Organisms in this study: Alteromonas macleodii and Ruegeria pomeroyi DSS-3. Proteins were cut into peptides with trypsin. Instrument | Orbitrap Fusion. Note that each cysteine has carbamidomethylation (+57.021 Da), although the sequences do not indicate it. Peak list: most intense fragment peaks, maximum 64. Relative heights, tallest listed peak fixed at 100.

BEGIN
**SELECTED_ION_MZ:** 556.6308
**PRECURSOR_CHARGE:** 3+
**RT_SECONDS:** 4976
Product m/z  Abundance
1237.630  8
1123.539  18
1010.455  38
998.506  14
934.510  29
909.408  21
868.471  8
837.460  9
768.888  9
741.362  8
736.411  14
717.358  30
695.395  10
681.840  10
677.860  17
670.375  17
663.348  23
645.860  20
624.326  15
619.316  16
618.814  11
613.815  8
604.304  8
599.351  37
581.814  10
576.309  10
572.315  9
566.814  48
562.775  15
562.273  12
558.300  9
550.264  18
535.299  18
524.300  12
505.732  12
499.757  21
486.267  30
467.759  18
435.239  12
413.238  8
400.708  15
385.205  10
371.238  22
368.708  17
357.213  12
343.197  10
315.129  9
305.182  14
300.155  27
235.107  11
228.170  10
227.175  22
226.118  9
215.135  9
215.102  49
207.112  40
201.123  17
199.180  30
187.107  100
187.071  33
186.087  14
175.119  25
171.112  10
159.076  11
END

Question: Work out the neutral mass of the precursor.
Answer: 1666.871 Da, from (m/z − 1.00728) × 3.

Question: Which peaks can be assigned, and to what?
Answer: 187.107 [a(2)], 215.102 [b(2)], 599.351 [y(5)-CH4SO], 486.267 [y(4)-CH4SO], 934.510 [y(8)-CH4SO], 175.119 [y(1)], 663.348 [y(5)], 371.238 [y(3)-CH4SO], 499.757 [y(8)++], 645.860 [y(11)-CH4SO++], 535.299 [precursor-CH4SO+++], 550.264 [y(4)], 467.759 [y(8)-CH4SO++], 368.708 [y(6)-CH4SO++], 677.860 [y(11)++], 670.375 [b(6)], 400.708 [y(6)++], 736.411 [y(6)-CH4SO], 998.506 [y(8)], 357.213 [internal KDL], 435.239 [y(3)], 343.197 [internal VKD], 581.814 [y(10)-CH4SO++], 837.460 [y(7)-CH4SO], 868.471 [b(8)], 613.815 [y(10)++]

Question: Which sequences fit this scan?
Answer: DVVKDLPTHLDLM(ox)R (high, 99%)
Likely co-fragmented peptide: GAGEILLTSMDRDGTK (3+, m/z 555.28): 186.087 [b(3)], 305.182 [y(3)], 315.129 [b(4)], 576.309 [y(5)], 909.408 [y(8)], 1010.455 [y(9)], 1123.539 [y(10)]